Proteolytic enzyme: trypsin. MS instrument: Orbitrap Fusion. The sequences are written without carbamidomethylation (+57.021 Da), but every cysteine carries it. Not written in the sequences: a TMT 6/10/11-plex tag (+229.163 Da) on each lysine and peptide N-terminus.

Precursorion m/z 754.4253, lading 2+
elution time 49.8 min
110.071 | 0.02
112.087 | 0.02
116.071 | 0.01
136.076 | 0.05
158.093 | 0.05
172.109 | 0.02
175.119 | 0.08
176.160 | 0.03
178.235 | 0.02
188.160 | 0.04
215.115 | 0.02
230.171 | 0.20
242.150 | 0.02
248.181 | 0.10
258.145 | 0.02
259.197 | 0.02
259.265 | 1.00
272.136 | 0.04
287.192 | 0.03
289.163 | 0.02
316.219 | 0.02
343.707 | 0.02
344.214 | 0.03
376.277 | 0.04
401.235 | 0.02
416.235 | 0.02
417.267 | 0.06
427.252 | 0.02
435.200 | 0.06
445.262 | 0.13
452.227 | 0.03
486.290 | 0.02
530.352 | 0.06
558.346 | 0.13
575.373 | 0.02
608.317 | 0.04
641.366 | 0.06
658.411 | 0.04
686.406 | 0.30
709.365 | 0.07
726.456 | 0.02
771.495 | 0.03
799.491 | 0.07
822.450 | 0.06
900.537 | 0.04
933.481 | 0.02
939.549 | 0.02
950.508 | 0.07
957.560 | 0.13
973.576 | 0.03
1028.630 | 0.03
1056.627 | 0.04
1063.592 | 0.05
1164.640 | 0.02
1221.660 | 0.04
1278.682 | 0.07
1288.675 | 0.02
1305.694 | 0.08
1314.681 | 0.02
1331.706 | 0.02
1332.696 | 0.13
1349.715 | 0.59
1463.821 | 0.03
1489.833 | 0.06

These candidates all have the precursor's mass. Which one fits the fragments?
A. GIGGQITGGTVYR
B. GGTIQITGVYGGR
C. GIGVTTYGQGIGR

B
The b and y ion matches total 3 for A, 19 for B and 3 for C.

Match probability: 99%
Fragment assignments: 686.406 b5+, 230.171 cleaved tag, 558.346 b4+, 957.560 b8+, 445.262 b3+, 175.119 y1+, 799.491 b6+, 950.508 y9+, 709.365 y7+, 435.200 y4-NH3+, 530.352 a4+, 417.267 a3+, 822.450 y8+, 1063.592 y10+, 136.076 imm. Y, 158.093 y1-NH3+, 900.537 b7+, 1221.660 y12+, 1056.627 b9+, 658.411 a5+, 608.317 y6+, 272.136 y3-NH3+, 452.227 y4+, 344.214 b2+, 287.192 b1+, 771.495 a6+, 1028.630 a9+, 215.115 y2-NH3+, 1164.640 y11+, 259.197 a1+, 289.163 y3+, 939.549 b8-H2O+, 933.481 y9-NH3+, 258.145 int TGV, 316.219 a2+, 112.087 imm. R-NH3, 427.252 b3-H2O+